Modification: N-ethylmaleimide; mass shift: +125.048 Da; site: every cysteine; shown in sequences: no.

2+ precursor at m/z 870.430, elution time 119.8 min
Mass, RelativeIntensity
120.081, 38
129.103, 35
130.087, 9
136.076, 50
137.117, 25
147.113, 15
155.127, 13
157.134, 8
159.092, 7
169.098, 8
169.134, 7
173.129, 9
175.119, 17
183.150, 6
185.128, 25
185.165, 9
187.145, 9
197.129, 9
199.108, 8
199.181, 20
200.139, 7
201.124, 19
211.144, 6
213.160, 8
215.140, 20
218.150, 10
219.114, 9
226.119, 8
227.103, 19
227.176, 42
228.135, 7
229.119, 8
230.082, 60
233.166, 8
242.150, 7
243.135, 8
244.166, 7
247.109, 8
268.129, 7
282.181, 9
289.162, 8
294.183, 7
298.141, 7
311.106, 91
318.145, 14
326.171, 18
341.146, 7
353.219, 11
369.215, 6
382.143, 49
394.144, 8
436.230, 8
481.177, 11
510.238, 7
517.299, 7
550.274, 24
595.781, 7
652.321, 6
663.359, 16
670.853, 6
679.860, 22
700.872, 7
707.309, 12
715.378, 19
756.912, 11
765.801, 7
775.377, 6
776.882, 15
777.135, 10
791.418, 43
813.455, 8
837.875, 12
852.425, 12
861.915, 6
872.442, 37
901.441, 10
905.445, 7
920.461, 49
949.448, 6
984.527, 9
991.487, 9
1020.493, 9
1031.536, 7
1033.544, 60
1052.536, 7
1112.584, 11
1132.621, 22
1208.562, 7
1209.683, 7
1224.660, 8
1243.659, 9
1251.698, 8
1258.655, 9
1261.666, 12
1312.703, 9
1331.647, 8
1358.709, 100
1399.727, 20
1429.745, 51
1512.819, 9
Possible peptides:
#1 YM[+15.9949]APEVLEGAINFNR (prob. 0.99)
PTMs: oxidation on M2
Elemental formula: C77H118N20O24S
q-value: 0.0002
Protein match: Serine/threonine-protein kinase receptor (put, Q24229)
Protein's organism: Drosophila melanogaster
Order not shown by the fragments: Y1-M2, G9-A10
Marked peaks: 120.08 (imm(F)), 136.08 (imm(Y)), 157.13 (int(AI-CO)), 169.10 (int(AP)), 175.12 (y_1), 185.13 (int(AI)), 185.17 (int(VL-CO)), 199.11 (int(PE-CO)), 200.14 (int(IN-CO)), 201.12 (int(EV-CO)), 213.16 (int(VL)), 215.14 (int(LE-CO)), 227.10 (int(PE)), 228.14 (int(IN)), 229.12 (int(EV)), 242.15 (int(GAI)), 243.14 (int(LE)), 247.11 (b_2-CH4SO), 289.16 (y_2), 298.14 (int(APE)), 311.11 (b_2), 318.15 (b_3-CH4SO), 326.17 (int(PEV)), 382.14 (b_3), 436.23 (y_3), 550.27 (y_4), 663.36 (y_5), 670.85 (y_12-H2O++), 679.86 (y_12++), 707.31 (b_6), 715.38 (y_13++), 791.42 (y_7), 861.92 (p-NH3++), 920.46 (y_8), 1033.54 (y_9), 1132.62 (y_10), 1261.67 (y_11), 1358.71 (y_12), 1429.75 (y_13)

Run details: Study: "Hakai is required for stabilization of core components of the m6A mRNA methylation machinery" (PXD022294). The specimen is from Drosophila melanogaster. Recorded for this sample: strain: S2R+; material: cells; silac mix: Hakai knockdown (heavy) vs lacZ control knockdown (light), forward. Proteins were proteolysed with trypsin. The mass spectrometer used was Q Exactive Plus, with HCD as the fragmentation method.